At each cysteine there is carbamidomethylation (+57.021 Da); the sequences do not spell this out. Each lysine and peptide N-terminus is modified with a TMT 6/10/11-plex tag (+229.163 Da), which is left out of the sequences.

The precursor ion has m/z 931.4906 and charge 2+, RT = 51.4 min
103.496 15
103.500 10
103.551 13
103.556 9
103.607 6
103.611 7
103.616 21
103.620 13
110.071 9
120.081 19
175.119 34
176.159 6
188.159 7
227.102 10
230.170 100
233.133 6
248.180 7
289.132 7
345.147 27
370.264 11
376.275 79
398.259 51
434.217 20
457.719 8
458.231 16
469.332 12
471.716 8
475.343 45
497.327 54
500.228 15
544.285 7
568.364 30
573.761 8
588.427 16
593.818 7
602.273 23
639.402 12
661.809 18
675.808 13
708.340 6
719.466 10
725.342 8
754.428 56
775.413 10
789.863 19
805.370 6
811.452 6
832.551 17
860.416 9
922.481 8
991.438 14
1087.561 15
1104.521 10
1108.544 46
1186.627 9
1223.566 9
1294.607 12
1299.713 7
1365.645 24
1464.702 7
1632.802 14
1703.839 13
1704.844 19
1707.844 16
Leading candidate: PAVAADGFEVLEQMR (confidence 99%)
Chemical formula: C79[13C]4H133N20[15N]O25S
Explained intensity: 49%
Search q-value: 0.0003
Precursor neutral mass: 1860.967 Da
Residues the ladder does not order: P1-A2, F8-E9, Q13-M14
Peak assignments:
| m/z | ion |
|---|---|
| 120.081 | immonium F |
| 175.119 | y1 |
| 230.170 | tag ion |
| 289.132 | y2-NH3 |
| 370.264 | a2 |
| 398.259 | b2 |
| 434.217 | y3 |
| 469.332 | a3 |
| 497.327 | b3 |
| 568.364 | b4 |
| 639.402 | b5 |
| 754.428 | b6 |
| 775.413 | y6 |
| 811.452 | b7 |
| 922.481 | precursor-H2O^2 |
| 1087.561 | b9 |
| 1108.544 | y9 |
| 1186.627 | b10 |
| 1223.566 | y10 |
| 1294.607 | y11 |
| 1299.713 | b11 |
| 1365.645 | y12 |
| 1464.702 | y13 |

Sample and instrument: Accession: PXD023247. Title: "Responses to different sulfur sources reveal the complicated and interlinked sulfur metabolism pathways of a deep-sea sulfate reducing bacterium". Taxonomy: Oceanidesulfovibrio marinus. The sample: run type: fraction series; strain: CS1; material: cells. The proteins were cleaved with trypsin. Spectra from Q Exactive Plus, fragmentation method HCD.